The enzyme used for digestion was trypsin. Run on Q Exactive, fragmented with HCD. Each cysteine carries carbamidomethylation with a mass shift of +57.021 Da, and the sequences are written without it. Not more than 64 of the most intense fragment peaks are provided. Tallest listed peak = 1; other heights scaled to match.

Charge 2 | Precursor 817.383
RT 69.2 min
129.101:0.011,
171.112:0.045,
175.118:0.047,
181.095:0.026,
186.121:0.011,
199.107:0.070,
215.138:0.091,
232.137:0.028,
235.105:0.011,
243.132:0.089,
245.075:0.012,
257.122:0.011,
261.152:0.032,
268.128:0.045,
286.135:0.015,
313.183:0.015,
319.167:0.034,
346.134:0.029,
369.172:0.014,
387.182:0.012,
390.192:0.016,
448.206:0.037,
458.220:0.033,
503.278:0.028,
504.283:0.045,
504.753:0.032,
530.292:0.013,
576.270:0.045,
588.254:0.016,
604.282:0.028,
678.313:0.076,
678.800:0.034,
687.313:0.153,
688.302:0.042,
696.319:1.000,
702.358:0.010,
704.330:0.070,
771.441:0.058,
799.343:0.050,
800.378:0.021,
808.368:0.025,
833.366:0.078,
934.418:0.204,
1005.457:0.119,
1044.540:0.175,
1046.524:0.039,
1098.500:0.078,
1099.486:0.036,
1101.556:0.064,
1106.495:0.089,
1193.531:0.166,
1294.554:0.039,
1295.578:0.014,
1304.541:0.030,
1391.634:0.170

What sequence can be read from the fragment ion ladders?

The 2+ precursor ion, m/z 817.383, has neutral mass 1632.751 Da.

y series, read from the C-terminus, beginning at water plus a proton (19.018):
y1 175.118: +156.100 = R
y2 232.137: +57.019 = G
y3 319.167: +87.030 = S
y4 448.206: +129.039 = E
y5 576.270: +128.064 = Q
y6 704.330: +128.060 = Q
y7 833.366: +129.036 = E
y8 934.418: +101.052 = T
y9 1005.457: +71.039 = A
y10 1106.495: +101.038 = T
y11 1193.531: +87.036 = S
y13 1391.634: +198.103 = possibly P + T
Remaining mass between the last y ion and MH+: 242.12 = possibly E + L/I, or K + N

These steps get as far as <gap 242.12><gap 198.103>STATEQQESGR, leaving the gaps open.

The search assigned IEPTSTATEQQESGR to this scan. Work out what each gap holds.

The gap of 242.12 is IE, calculated 242.127.
The gap of 198.103 is PT, calculated 198.100.
Whole peptide: calculated 1632.759 Da, measured 1632.751.

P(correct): 0.99
Explained peaks:
ion	m/z
y(1)	175.118
y(2)	232.137
y(3)	319.167
y(4)	448.206
y(5)	576.270
y(6)	704.330
y(7)	833.366
y(8)	934.418
y(9)	1005.457
y(10)	1106.495
y(11)	1193.531
y(13)	1391.634
y(13)^2+	696.319
b(2)	243.132
y(6)-NH3	687.313
y(11)-H2O^2+	588.254
a(2)	215.138
parent-H2O^2+	808.368
int(PT-CO)	171.112
int(PT-H2O)	181.095
int(PT)	199.107
int(QQ)	257.122
int(PTST)	387.182
int(PTSTA)	458.220